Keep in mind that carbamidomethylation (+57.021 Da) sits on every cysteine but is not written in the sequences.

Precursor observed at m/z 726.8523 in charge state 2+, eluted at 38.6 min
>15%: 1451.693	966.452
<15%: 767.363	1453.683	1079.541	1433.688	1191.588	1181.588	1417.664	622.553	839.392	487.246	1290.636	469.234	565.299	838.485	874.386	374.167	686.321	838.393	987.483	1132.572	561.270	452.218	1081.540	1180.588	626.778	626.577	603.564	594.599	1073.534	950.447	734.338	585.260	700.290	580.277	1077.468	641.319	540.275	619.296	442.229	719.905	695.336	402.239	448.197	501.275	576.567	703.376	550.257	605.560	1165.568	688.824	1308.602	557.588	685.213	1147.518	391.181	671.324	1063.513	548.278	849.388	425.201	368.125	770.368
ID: SGQTLQASDYLNR (prob. 99%)
Mods: none; Molecular formula: C60H97N19O23; Calculated monoisotopic mass: 1451.7005 Da; Precursor mass error: -7.2 ppm; Matched intensity: 25%; Cleavages seen: 7 of 12; Observed mass: 1451.690 Da
Fragment annotation: 966.452: y(8) | 767.363: y(6) | 1079.541: y(9) | 487.246: b(5) | 1290.636: y(11)-H2O | 469.234: b(5)-H2O | 565.299: y(4) | 374.167: b(4) | 838.393: y(7) | 1180.588: y(10) | 540.275: y(9)^2 | 402.239: y(3) | 1147.518: b(11)-NH3 | 548.278: y(4)-NH3

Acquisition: Cleaved with trypsin. The instrument was timsTOF Pro.